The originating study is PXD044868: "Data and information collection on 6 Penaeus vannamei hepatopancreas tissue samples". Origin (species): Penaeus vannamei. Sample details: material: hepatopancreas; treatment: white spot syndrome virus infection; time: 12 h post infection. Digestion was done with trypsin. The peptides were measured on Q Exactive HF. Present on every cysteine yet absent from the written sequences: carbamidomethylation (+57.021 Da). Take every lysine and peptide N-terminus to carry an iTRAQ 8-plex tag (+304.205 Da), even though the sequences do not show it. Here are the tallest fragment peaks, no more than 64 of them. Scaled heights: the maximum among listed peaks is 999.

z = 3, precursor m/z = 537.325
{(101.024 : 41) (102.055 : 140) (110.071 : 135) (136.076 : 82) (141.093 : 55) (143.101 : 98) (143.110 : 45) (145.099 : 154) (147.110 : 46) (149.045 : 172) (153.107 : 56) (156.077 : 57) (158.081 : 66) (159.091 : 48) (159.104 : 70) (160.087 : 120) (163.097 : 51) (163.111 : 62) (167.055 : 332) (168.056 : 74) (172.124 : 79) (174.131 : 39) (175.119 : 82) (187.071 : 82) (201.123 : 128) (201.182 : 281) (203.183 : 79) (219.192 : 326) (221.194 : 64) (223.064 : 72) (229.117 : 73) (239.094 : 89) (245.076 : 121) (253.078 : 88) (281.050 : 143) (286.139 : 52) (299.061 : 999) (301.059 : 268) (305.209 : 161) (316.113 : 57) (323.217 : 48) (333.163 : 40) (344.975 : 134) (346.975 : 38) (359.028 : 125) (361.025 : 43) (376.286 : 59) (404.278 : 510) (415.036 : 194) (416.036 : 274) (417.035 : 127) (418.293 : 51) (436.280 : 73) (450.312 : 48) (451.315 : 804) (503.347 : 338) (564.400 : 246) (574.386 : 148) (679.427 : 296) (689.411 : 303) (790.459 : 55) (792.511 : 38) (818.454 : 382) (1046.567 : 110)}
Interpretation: VVADEIDLK
ID confidence: 0.99
Mods: only the fixed ones | Intensity explained: 38% | Backbone bonds with an ion: 8 of 8 | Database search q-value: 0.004 | From protein: Mitochondrial proton/calcium exchanger protein (C7M84_021483, A0A423S9H9) | Observed mass: 1608.953 Da
What each peak is: immonium E (102.055), internal-VAD (286.139), cleaved tag (305.209), internal-ADE (316.113), a1 (376.286), b1 (404.278), y1 (451.315), b2 (503.347), y2 (564.400), b3 (574.386), y3 (679.427), b4 (689.411), a5 (790.459), y4 (792.511), b5 (818.454), b7 (1046.567)